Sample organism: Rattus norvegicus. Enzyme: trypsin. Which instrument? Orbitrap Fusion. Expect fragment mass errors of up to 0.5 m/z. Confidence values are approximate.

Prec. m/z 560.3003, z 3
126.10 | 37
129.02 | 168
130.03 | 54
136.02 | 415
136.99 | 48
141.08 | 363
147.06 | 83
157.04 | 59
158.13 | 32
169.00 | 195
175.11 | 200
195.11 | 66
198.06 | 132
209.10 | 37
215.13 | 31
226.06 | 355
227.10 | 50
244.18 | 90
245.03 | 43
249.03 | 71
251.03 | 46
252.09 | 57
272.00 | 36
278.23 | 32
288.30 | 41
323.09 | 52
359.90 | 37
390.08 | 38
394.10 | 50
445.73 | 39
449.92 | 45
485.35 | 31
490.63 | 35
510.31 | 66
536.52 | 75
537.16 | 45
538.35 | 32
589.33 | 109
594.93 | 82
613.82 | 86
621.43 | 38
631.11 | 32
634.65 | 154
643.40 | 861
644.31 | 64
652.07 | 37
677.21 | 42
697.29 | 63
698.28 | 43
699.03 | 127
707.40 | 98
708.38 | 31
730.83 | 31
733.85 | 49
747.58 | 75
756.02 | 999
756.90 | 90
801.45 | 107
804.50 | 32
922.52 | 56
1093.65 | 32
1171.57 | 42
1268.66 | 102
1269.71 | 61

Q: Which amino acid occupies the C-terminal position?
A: Arginine, R.

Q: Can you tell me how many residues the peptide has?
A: 16 amino acid residues.

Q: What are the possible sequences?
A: APPQPSGSRPDTVTLR (confidence 99%)

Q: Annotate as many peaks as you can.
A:
y14^2 756.02
y12^2 643.40
a2 141.08
y1 175.11
b2 169.00
y12-18^2 or y12-17^2 634.65
y5 589.33
y7 801.45
y12-17 1268.66
y13^2 707.40
y11^2 594.93
y3^2 195.11
y12-17 M+1 1269.71
y1-18 157.04
b4 394.10
y2 288.30
y15^2 804.50